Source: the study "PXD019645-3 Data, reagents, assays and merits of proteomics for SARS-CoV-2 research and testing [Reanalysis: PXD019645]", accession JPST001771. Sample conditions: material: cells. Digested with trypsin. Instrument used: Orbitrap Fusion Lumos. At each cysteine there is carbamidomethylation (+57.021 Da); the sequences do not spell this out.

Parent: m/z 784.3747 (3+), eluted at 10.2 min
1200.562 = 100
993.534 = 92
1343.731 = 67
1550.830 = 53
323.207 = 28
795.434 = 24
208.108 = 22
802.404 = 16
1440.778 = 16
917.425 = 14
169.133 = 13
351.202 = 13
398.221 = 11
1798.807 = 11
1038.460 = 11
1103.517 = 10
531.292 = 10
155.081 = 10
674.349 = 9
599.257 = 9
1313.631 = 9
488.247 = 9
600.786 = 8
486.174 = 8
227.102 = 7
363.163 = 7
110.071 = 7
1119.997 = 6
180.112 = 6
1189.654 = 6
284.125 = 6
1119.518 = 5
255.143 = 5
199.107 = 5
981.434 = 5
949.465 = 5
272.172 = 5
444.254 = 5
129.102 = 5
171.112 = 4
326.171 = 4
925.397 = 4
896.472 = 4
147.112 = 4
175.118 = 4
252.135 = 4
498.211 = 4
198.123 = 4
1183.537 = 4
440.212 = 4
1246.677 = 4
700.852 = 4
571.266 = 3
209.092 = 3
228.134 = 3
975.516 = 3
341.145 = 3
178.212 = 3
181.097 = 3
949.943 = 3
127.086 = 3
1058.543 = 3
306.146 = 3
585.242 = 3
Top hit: IGGPEVTSCHLPWDQTETAPR
Confidence in the match: near certain
Molecular formula: C101H155N29O34S
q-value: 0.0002
Order not fixed by the main ion series: P4-E5, T7-H10, T16-E17, T18-A19
Marked peaks: imm. H 110.071 | b2 171.112 | y1 175.118 | b3 228.134 | y2-NH3 255.143 | y2 272.172 | internal GPE 284.125 | internal PEV 326.171 | internal GGPE 341.145 | y4 444.254 | internal TSCH 486.174 | internal SCHL 498.211 | y10^2+ 600.786 | y6 674.349 | y7 802.404 | y8 917.425 | y16^2+ 949.465 | b10 1038.460 | y9 1103.517 | y20^2+ 1119.518 | y10-NH3 1183.537 | y10 1200.562 | y11 1313.631 | y15 1798.807